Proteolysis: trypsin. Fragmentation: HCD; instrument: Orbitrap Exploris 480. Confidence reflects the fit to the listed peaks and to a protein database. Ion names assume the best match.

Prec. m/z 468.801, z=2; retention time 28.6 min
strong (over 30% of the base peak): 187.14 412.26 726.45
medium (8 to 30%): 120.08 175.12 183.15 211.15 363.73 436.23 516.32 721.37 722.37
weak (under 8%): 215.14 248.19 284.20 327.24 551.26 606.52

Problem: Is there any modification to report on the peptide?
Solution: No modification to report.

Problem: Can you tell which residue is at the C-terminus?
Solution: It is arginine (R).

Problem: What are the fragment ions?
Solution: y1 (175.12); y4 (516.32); y6 (726.45); y6 2+ (363.73); y7 2+ (412.26); b2 (211.15); a2 (183.15)

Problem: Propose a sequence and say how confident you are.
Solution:
1. LPPILLDR - 98%